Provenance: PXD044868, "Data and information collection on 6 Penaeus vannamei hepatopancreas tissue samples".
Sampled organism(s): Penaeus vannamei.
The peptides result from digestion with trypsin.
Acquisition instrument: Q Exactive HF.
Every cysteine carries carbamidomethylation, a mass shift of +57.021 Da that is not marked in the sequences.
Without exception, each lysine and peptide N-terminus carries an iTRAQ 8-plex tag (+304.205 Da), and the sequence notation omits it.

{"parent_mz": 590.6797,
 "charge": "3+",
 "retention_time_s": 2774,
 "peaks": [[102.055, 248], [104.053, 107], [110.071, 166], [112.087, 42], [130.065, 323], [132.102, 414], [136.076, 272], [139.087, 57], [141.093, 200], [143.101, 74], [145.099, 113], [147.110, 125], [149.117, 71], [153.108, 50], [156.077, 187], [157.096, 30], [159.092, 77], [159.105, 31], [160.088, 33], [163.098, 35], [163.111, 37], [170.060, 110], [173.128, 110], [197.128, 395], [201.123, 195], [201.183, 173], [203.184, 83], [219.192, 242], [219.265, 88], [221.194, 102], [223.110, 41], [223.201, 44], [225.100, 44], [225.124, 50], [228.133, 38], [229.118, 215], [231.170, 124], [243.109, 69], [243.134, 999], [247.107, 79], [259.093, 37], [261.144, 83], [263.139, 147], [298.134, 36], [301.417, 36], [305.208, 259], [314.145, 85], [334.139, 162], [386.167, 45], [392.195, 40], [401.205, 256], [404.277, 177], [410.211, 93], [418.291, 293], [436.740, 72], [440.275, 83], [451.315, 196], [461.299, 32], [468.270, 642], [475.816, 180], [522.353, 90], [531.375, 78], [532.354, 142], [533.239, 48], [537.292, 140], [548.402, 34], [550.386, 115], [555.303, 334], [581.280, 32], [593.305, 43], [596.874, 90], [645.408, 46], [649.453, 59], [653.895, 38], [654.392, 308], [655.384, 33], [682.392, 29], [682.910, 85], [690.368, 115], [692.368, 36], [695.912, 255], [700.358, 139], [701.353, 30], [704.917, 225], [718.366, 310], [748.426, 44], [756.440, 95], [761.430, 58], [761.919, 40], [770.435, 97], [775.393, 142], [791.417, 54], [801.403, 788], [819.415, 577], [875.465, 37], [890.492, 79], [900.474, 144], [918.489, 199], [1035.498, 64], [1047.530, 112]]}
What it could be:
- VGGKLEDTMLV (85%)
Formula: C64[13C]14H136N18[15N]2O23S; Error: -2.6 ppm; Matched intensity: 15%; From protein: T-complex protein 1 subunit epsilon (C7M84_020923, A0A3R7P4W6); Organism: Penaeus vannamei; Order taken from the database: G3-K4, L10-V11
Identified fragments: 231.17: y2 | 404.28: b1 | 461.30: b2 | 475.82: b4²⁺ | 532.35: b5²⁺ | 596.87: b6²⁺ | 654.39: b7²⁺ | 704.92: b8²⁺ | 770.44: b9²⁺ | 695.91: b8-H2O²⁺ | 761.43: b9-H2O²⁺ | 761.92: b9-NH3²⁺ | 102.06: imm. E | 104.05: imm. M